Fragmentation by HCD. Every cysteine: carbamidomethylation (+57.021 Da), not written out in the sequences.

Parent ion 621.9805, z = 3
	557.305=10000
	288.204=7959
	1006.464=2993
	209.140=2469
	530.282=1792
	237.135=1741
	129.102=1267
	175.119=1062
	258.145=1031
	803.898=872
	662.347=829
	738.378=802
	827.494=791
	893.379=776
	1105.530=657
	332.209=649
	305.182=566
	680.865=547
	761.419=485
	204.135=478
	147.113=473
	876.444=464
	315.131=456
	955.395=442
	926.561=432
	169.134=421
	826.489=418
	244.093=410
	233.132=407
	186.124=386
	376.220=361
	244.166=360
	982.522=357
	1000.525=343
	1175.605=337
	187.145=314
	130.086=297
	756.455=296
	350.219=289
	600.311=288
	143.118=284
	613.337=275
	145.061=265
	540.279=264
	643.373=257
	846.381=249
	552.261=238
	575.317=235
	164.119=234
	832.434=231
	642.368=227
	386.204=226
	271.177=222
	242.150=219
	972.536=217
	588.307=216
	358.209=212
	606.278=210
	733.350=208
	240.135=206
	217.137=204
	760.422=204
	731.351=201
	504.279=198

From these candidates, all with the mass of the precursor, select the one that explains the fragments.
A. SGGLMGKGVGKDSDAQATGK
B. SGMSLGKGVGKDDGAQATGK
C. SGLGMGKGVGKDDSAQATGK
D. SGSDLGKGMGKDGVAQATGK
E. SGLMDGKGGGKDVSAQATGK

E
Per candidate, the matched b and y ions number 8 for A, 7 for B, 11 for C, 7 for D and 17 for E.

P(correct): 99%
Peak labels: 147.11 [y1] | 204.14 [y2] | 305.18 [y3] | 376.22 [y4] | 504.28 [y5] | 575.32 [y6] | 662.35 [y7] | 761.42 [y8] | 876.44 [y9] | 1175.61 [y13] | 588.31 [y13^2] | 680.87 [y15^2] | 738.38 [y16^2] | 803.90 [y17^2] | 145.06 [b2] | 258.15 [b3] | 552.26 [b12^2] | 129.10 [y1-H2O] | 130.09 [y1-NH3] | 186.12 [y2-H2O] | 358.21 [y4-H2O] | 557.31 [y6-H2O] | 240.14 [b3-H2O] | 386.20 [internal VSAQ]